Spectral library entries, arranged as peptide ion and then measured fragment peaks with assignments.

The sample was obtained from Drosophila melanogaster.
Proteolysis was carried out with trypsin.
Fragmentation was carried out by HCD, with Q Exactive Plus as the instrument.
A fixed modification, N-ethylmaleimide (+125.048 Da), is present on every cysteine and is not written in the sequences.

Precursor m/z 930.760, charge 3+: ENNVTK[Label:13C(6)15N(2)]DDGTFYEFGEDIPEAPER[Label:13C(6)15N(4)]
• 205.097 → 2 <FG internal>
• 213.160 → 6
• 226.083 → 2 <b2-18>
• 226.164 → 6
• 227.103 → 2 <PE internal>
• 244.093 → 3 <b2>
• 293.113 → 5 <YE internal>
• 298.140 → 4 <PEA internal>
• 302.098 → 4 <GED internal>
• 312.118 → 2
• 325.233 → 3
• 330.129 → 3
• 334.140 → 3 <EFG internal>
• 340.125 → 3 <b3-18>
• 354.681 → 14 <y6(2+)>
• 358.136 → 5 <b3>
• 381.222 → 2
• 396.270 → 2
• 411.198 → 3
• 411.223 → 18 <y3>
• 429.198 → 4
• 439.195 → 2 <b4-18>
• 440.181 → 4 <b4-17>
• 449.167 → 10 <FGED internal>
• 457.204 → 4 <b4>
• 477.209 → 1
• 482.260 → 14 <y4>
• 500.236 → 3
• 534.257 → 3
• 540.242 → 2 <b5-18>
• 558.252 → 2 <b5>
• 560.200 → 2
• 562.252 → 2
• 578.210 → 2
• 606.274 → 1 <b11-18(2+)>
• 606.774 → 2 <b11-18(2+) 13C>
• 611.304 → 4 <y5>
• 615.280 → 2 <b11(2+)>
• 618.326 → 2
• 626.288 → 3
• 629.277 → 2
• 672.305 → 2
• 687.806 → 1 <b12-18(2+)>
• 688.301 → 2 <b12-17(2+)>
• 689.360 → 2
• 696.810 → 2 <b12(2+)>
• 707.355 → 6
• 708.356 → 100 <y6>
• 719.336 → 2
• 741.273 → 3
• 752.326 → 2 <b13-18(2+)>
• 755.344 → 2
• 761.334 → 5 <b13(2+)>
• 773.357 → 3
• 789.376 → 2
• 801.882 → 2
• 818.407 → 3
• 821.440 → 13 <y7>
• 824.411 → 10
• 835.369 → 2
• 842.458 → 2
• 924.414 → 3 <b8>
• 936.471 → 16 <y8>
• 964.413 → 2 <b9-17>
• 985.411 → 3 <b17(2+)>
• 986.403 → 2
• 999.996 → 2
• 1004.438 → 3
• 1042.569 → 7
• 1064.473 → 3 <b10-18>
• 1065.494 → 8
• 1082.485 → 5 <b10>
• 1104.529 → 5 <y10-18>
• 1121.531 → 2
• 1122.531 → 25 <y10>
• 1167.529 → 2 <y20(2+)>
• 1171.613 → 6
• 1193.535 → 2
• 1194.519 → 2
• 1211.541 → 5 <b11-18>
• 1229.552 → 8 <b11>
• 1233.573 → 2
• 1242.651 → 8
• 1269.600 → 14 <y11>
• 1313.696 → 2
• 1370.711 → 2
• 1374.600 → 2 <b12-18>
• 1392.616 → 5 <b12>
• 1396.639 → 2
• 1398.641 → 6 <y12>
• 1427.736 → 3
• 1484.754 → 6
• 1503.647 → 3 <b13-18>
• 1513.624 → 3
• 1521.659 → 9 <b13>
• 1561.706 → 2 <y13>
• 1647.813 → 5
• 1668.737 → 1 <b14>
• 1969.811 → 1 <b17>
• 2082.900 → 2 <b18>
Confidence: very strong, 99%